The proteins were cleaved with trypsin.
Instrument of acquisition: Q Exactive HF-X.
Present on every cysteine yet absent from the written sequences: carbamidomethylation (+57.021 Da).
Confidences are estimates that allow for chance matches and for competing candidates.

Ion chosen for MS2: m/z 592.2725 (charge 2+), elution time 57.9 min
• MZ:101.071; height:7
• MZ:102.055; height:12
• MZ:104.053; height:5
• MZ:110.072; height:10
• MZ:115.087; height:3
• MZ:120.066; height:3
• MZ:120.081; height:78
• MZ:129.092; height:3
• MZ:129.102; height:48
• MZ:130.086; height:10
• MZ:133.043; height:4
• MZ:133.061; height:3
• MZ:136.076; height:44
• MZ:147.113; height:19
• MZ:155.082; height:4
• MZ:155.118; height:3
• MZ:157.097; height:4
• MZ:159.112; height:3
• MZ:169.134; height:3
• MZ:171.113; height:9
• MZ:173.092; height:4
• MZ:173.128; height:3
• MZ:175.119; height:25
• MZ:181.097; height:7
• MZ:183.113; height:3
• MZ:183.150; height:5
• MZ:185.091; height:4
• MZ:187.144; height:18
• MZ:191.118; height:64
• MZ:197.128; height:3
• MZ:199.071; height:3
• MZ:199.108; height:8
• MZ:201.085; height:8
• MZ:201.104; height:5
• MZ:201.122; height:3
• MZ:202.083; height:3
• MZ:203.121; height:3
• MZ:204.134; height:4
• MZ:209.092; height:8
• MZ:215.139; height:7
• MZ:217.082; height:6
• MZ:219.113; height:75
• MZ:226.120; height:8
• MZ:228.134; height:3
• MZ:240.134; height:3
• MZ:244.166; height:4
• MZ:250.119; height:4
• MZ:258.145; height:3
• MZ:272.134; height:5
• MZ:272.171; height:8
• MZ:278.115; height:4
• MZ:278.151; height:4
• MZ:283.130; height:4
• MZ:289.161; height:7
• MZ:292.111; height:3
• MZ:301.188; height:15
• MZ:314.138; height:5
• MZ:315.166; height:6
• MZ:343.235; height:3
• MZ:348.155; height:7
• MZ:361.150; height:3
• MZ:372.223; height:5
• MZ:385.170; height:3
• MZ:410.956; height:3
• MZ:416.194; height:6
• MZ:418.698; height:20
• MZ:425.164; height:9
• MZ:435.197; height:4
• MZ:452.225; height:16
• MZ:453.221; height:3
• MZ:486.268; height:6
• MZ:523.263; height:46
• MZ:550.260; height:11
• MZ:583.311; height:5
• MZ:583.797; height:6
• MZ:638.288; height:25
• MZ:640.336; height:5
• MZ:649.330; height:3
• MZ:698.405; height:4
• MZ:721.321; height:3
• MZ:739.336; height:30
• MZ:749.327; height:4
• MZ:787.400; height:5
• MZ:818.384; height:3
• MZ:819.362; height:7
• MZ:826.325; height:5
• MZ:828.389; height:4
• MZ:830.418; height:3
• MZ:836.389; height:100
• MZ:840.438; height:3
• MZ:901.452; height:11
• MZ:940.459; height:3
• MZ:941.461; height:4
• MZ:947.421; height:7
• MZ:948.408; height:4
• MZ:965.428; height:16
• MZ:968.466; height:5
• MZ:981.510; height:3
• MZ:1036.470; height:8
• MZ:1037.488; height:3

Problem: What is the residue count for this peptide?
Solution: 10 residues long.

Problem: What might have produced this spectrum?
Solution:
1. FAEPTDAYNR [firm, 99%]

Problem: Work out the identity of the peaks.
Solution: [(102.055, "imm E"), (120.081, "imm F"), (136.076, "imm Y"), (171.113, "int PT-CO"), (173.092, "int AE-CO"), (175.119, "y1"), (181.097, "int PT-H2O"), (191.118, "a2"), (199.071, "int TD-H2O"), (199.108, "int PT"), (201.085, "int AE"), (201.104, "b2-H2O"), (217.082, "int TD"), (219.113, "b2"), (250.119, "int YN-CO"), (272.134, "y2-NH3"), (278.115, "int YN"), (289.161, "y2"), (348.155, "b3"), (385.170, "int PTDA"), (418.698, "y7(2+)"), (435.197, "y3-NH3"), (452.225, "y3"), (523.263, "y4"), (638.288, "y5"), (721.321, "y6-H2O"), (739.336, "y6"), (818.384, "y7-H2O"), (819.362, "y7-NH3"), (836.389, "y7"), (947.421, "y8-H2O"), (948.408, "y8-NH3"), (965.428, "y8"), (1036.470, "y9")]

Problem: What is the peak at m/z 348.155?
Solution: m/z 348.155 is identified as b3, representing the first 3 residues (FAE), charge 1+.